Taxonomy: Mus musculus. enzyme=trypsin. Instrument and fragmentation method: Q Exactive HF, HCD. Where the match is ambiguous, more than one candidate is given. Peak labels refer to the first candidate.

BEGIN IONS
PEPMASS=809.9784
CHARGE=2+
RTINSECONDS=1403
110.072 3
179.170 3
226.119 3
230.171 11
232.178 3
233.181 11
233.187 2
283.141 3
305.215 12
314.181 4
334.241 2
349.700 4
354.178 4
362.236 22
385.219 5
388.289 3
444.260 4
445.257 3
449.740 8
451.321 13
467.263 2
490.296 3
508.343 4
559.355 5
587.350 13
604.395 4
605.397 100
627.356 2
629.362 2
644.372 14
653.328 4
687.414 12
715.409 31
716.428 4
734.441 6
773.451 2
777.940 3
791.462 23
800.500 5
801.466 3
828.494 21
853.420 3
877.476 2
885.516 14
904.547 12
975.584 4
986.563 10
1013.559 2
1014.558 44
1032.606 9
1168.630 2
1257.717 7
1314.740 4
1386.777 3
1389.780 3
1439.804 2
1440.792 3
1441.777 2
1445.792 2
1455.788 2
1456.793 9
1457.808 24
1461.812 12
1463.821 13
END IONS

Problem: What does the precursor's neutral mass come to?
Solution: 1617.942 Da; that is (m/z − 1.00728) times 2.

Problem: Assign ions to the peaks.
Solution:
605.40,y(3)
1014.56,b(8)
715.41,b(5)
791.46,y(5)
362.24,b(1)
828.49,b(6)
885.52,b(7)
644.37,b(4)
587.35,b(3)
451.32,y(1)
904.55,y(6)
687.41,a(5)
305.22,cleaved tag
986.56,a(8)
1032.61,y(8)
1257.72,y(10)
734.44,y(4)
800.50,a(6)
559.36,a(3)
354.18,PQGA internal
508.34,y(2)
444.26,y(6)-NH3²⁺
975.58,y(7)
716.43,y(4)-H2O
226.12,PQ internal
801.47,p-NH3²⁺
283.14,PQG internal
467.26,PQGAL internal
334.24,a(1)
1168.63,b(10)
629.36,y(10)²⁺
773.45,y(5)-H2O

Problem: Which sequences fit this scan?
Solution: {"(+304.21)-GPQGALGEPGK(+304.21)": "99%"}

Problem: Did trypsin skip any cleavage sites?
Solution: No site was missed.

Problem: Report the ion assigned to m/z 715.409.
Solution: You are looking at b(5) at m/z 715.409, which corresponds to the first 5 residues (GPQGA), charge 1+.

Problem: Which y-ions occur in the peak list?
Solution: y1, y2, y3, y4, y5, y6, y7, y8 and y10.

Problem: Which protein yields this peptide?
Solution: Collagen alpha-2(VI) chain (Col6a2, Q02788), residues 490 to 500.